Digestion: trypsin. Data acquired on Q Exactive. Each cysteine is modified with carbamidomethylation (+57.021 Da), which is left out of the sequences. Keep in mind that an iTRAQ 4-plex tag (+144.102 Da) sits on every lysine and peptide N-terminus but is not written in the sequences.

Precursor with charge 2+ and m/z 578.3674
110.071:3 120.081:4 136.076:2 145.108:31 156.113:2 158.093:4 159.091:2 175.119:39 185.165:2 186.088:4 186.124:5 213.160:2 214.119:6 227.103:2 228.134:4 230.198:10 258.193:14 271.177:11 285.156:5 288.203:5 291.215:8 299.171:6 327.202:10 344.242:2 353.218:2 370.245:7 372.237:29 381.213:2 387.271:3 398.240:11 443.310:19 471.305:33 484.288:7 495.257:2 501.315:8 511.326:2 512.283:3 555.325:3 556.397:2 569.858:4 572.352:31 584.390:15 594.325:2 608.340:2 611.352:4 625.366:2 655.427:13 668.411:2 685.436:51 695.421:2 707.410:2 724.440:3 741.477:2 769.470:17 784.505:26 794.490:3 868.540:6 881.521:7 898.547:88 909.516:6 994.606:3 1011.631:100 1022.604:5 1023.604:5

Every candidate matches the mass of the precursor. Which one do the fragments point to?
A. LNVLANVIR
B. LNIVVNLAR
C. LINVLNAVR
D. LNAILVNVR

Choice A (LNVLANVIR). b and y ions matched in the spectrum: 15 for A, 7 for B, 5 for C and 5 for D.

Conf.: 99%
Explained peaks: cleaved tag at 145.108 | y1-NH3 at 158.093 | y1 at 175.119 | int(VL-CO) at 185.165 | int(AN) at 186.088 | int(NV-CO) at 186.124 | int(VL) at 213.160 | int(NV) at 214.119 | a1 at 230.198 | b1 at 258.193 | y2-NH3 at 271.177 | int(ANV) at 285.156 | y2 at 288.203 | int(LAN) at 299.171 | int(NVL) at 327.202 | a2 at 344.242 | y3-NH3 at 370.245 | b2 at 372.237 | y3 at 387.271 | int(NVLA) at 398.240 | a3 at 443.310 | b3 at 471.305 | y4-NH3 at 484.288 | y4 at 501.315 | y5-NH3 at 555.325 | a4 at 556.397 | parent-NH3^2+ at 569.858 | y5 at 572.352 | b4 at 584.390 | b5 at 655.427 | y6-NH3 at 668.411 | y6 at 685.436 | a6 at 741.477 | b6 at 769.470 | y7 at 784.505 | b7 at 868.540 | y8-NH3 at 881.521 | y8 at 898.547